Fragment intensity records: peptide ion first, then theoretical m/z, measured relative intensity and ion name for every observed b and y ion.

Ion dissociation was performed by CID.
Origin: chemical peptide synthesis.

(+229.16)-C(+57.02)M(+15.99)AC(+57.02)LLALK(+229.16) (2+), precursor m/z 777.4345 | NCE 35
376.28 ; intensité 100 = y(1)
390.20 ; intensité 42 = b(1)
473.80 ; intensité 19 = y(6) 2+
489.36 ; intensité 78 = y(2)
537.24 ; intensité 12 = b(2)
560.40 ; intensité 83 = y(3)
608.27 ; intensité 12 = b(3)
673.48 ; intensité 56 = y(4)
768.30 ; intensité 74 = b(4)
786.57 ; intensité 15 = y(5)
881.39 ; intensité 27 = b(5)
946.60 ; intensité 31 = y(6)
994.47 ; intensité 49 = b(6)
1017.63 ; intensité 28 = y(7)
1065.51 ; intensité 49 = b(7)
1164.67 ; intensité 13 = y(8)
1178.59 ; intensité 33 = b(8)

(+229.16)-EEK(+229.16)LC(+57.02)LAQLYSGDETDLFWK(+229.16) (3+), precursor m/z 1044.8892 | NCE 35
359.21 ; intensité 3 = b(1)
376.28 ; intensité 31 = y(1)
469.27 ; intensité 1 = y(5) 2+
479.80 ; intensité 3 = b(4) 2+
488.26 ; intensité 3 = b(2)
559.82 ; intensité 12 = b(5) 2+
562.36 ; intensité 28 = y(2)
616.36 ; intensité 18 = b(6) 2+
651.88 ; intensité 12 = b(7) 2+
670.34 ; intensité 3 = y(9) 2+
709.42 ; intensité 18 = y(3)
713.86 ; intensité 1 = y(10) 2+
715.91 ; intensité 100 = b(8) 2+
772.45 ; intensité 81 = b(9) 2+
822.51 ; intensité 25 = y(4)
845.51 ; intensité 6 = b(3)
851.93 ; intensité 3 = y(12) 2+
853.98 ; intensité 60 = b(10) 2+
897.50 ; intensité 46 = b(11) 2+
915.96 ; intensité 10 = y(13) 2+
926.01 ; intensité 11 = b(12) 2+
937.53 ; intensité 22 = y(5)
951.48 ; intensité 6 = y(14) 2+
958.60 ; intensité 11 = b(4)
983.52 ; intensité 53 = b(13) 2+
1008.02 ; intensité 42 = y(15) 2+
1038.58 ; intensité 8 = y(6)
1098.57 ; intensité 11 = b(15) 2+
1118.63 ; intensité 1 = b(5)
1144.58 ; intensité 3 = y(17) 2+
1156.08 ; intensité 51 = b(16) 2+
1167.62 ; intensité 17 = y(7)
1212.62 ; intensité 39 = b(17) 2+
1231.71 ; intensité 14 = b(6)
1282.65 ; intensité 14 = y(8)
1286.16 ; intensité 46 = b(18) 2+
1302.75 ; intensité 6 = b(7)
1323.21 ; intensité 3 = y(18) 2+
1339.67 ; intensité 24 = y(9)
1379.20 ; intensité 24 = b(19) 2+
1387.73 ; intensité 1 = y(19) 2+
1426.71 ; intensité 32 = y(10)
1430.81 ; intensité 8 = b(8)
1543.89 ; intensité 3 = b(9)
1589.77 ; intensité 29 = y(11)
1702.85 ; intensité 8 = y(12)
1706.96 ; intensité 4 = b(10)
1901.95 ; intensité 1 = y(14)

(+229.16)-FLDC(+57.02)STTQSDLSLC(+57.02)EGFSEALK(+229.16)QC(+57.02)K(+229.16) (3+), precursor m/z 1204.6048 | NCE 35
376.28 ; intensité 7 = y(1)
377.24 ; intensité 6 = b(1)
490.32 ; intensité 9 = b(2)
511.32 ; intensité 6 = y(4) 2+
536.31 ; intensité 10 = y(2)
567.86 ; intensité 4 = y(5) 2+
603.38 ; intensité 17 = y(6) 2+
605.35 ; intensité 52 = b(3)
664.36 ; intensité 13 = y(3)
667.90 ; intensité 3 = y(7) 2+
711.41 ; intensité 13 = y(8) 2+
765.38 ; intensité 7 = b(4)
784.95 ; intensité 9 = y(9) 2+
813.46 ; intensité 39 = y(10) 2+
852.41 ; intensité 8 = b(5)
877.98 ; intensité 10 = y(11) 2+
953.46 ; intensité 12 = b(6)
957.99 ; intensité 12 = y(12) 2+
1014.54 ; intensité 18 = y(13) 2+
1021.62 ; intensité 24 = y(4)
1054.51 ; intensité 14 = b(7)
1058.05 ; intensité 24 = y(14) 2+
1114.59 ; intensité 100 = y(15) 2+
1134.71 ; intensité 14 = y(5)
1172.11 ; intensité 43 = y(16) 2+
1182.57 ; intensité 74 = b(8)
1205.74 ; intensité 1 = y(6)
1215.62 ; intensité 11 = y(17) 2+
1269.60 ; intensité 7 = b(9)
1279.65 ; intensité 5 = y(18) 2+
1330.18 ; intensité 9 = y(19) 2+
1334.79 ; intensité 10 = y(7)
1380.70 ; intensité 10 = y(20) 2+
1384.63 ; intensité 51 = b(10)
1421.82 ; intensité 24 = y(8)
1424.22 ; intensité 7 = y(21) 2+
1474.72 ; intensité 24 = b(22) 2+
1497.71 ; intensité 19 = b(11)
1504.23 ; intensité 78 = y(22) 2+
1538.75 ; intensité 9 = b(23) 2+
1561.75 ; intensité 18 = y(23) 2+
1568.89 ; intensité 8 = y(9)
1584.74 ; intensité 10 = b(12)
1618.29 ; intensité 21 = y(24) 2+
1625.91 ; intensité 12 = y(10)
1697.83 ; intensité 8 = b(13)
1754.95 ; intensité 8 = y(11)
1857.86 ; intensité 4 = b(14)
1914.98 ; intensité 6 = y(12)
1986.90 ; intensité 8 = b(15)

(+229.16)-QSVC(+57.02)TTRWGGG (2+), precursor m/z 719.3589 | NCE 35
266.63 ; intensité 2 = y(5) 2+
317.16 ; intensité 1 = y(6) 2+
358.23 ; intensité 44 = b(1)
376.16 ; intensité 10 = y(4)
445.26 ; intensité 38 = b(2)
497.23 ; intensité 2 = y(9) 2+
532.26 ; intensité 100 = y(5)
540.75 ; intensité 4 = y(10) 2+
544.33 ; intensité 39 = b(3)
624.82 ; intensité 21 = b(8) 2+
633.31 ; intensité 22 = y(6)
653.33 ; intensité 23 = b(9) 2+
681.84 ; intensité 24 = b(10) 2+
704.36 ; intensité 55 = b(4)
734.36 ; intensité 18 = y(7)
805.41 ; intensité 29 = b(5)
894.39 ; intensité 56 = y(8)
906.46 ; intensité 20 = b(6)
993.46 ; intensité 35 = y(9)
1062.56 ; intensité 9 = b(7)
1080.49 ; intensité 90 = y(10)

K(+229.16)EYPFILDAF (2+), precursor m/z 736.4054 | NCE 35
237.12 ; intensité 2 = y(2)
352.15 ; intensité 3 = y(3)
447.75 ; intensité 4 = b(5) 2+
465.23 ; intensité 8 = y(4)
487.31 ; intensité 9 = b(2)
504.29 ; intensité 17 = b(6) 2+
560.83 ; intensité 20 = b(7) 2+
578.32 ; intensité 4 = y(5)
618.35 ; intensité 66 = b(8) 2+
650.37 ; intensité 26 = b(3)
653.87 ; intensité 100 = b(9) 2+
822.44 ; intensité 14 = y(7)
894.49 ; intensité 13 = b(5)
985.50 ; intensité 4 = y(8)
1007.58 ; intensité 25 = b(6)
1114.55 ; intensité 1 = y(9)
1120.66 ; intensité 12 = b(7)
1235.69 ; intensité 2 = b(8)

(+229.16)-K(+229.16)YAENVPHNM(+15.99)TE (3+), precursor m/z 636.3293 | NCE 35
375.75 ; intensité 2 = b(2) 2+
411.27 ; intensité 4 = b(3) 2+
475.79 ; intensité 7 = b(4) 2+
510.19 ; intensité 4 = y(4)
532.81 ; intensité 34 = b(5) 2+
579.25 ; intensité 2 = y(10) 2+
582.34 ; intensité 100 = b(6) 2+
587.43 ; intensité 34 = b(1)
630.87 ; intensité 2 = b(7) 2+
699.40 ; intensité 45 = b(8) 2+
744.30 ; intensité 14 = y(6)
756.42 ; intensité 16 = b(9) 2+
829.94 ; intensité 2 = b(10) 2+
1163.68 ; intensité 5 = b(6)

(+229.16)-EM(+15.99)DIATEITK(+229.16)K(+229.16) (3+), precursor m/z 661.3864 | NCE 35
359.21 ; intensité 17 = b(1)
367.27 ; intensité 9 = y(2) 2+
376.28 ; intensité 25 = y(1)
417.79 ; intensité 21 = y(3) 2+
474.34 ; intensité 91 = y(4) 2+
506.25 ; intensité 3 = b(2)
538.86 ; intensité 11 = y(5) 2+
589.38 ; intensité 25 = y(6) 2+
621.28 ; intensité 49 = b(3)
624.90 ; intensité 54 = y(7) 2+
681.44 ; intensité 100 = y(8) 2+
733.53 ; intensité 11 = y(2)
734.36 ; intensité 11 = b(4)
738.96 ; intensité 15 = y(9) 2+
803.94 ; intensité 22 = b(10) 2+
805.40 ; intensité 13 = b(5)
812.47 ; intensité 18 = y(10) 2+
834.58 ; intensité 24 = y(3)
906.44 ; intensité 7 = b(6)
947.67 ; intensité 8 = y(4)
1035.49 ; intensité 15 = b(7)
1076.71 ; intensité 3 = y(5)
1148.57 ; intensité 3 = b(8)
1177.76 ; intensité 3 = y(6)
1248.79 ; intensité 3 = y(7)
1249.62 ; intensité 2 = b(9)

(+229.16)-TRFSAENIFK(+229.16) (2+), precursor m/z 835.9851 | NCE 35
331.22 ; intensité 7 = b(1)
376.28 ; intensité 77 = y(1)
440.26 ; intensité 1 = y(5) 2+
461.25 ; intensité 3 = b(6) 2+
487.32 ; intensité 19 = b(2)
518.27 ; intensité 12 = b(7) 2+
519.30 ; intensité 6 = y(7) 2+
523.34 ; intensité 69 = y(2)
574.82 ; intensité 12 = b(8) 2+
634.39 ; intensité 8 = b(3)
636.43 ; intensité 23 = y(3)
648.35 ; intensité 14 = b(9) 2+
670.88 ; intensité 13 = y(9) 2+
721.42 ; intensité 17 = b(4)
750.47 ; intensité 100 = y(4)
792.46 ; intensité 39 = b(5)
879.51 ; intensité 14 = y(5)
921.50 ; intensité 73 = b(6)
950.55 ; intensité 17 = y(6)
1035.54 ; intensité 27 = b(7)
1037.58 ; intensité 25 = y(7)
1148.63 ; intensité 32 = b(8)
1184.65 ; intensité 46 = y(8)
1295.69 ; intensité 54 = b(9)
1340.75 ; intensité 4 = y(9)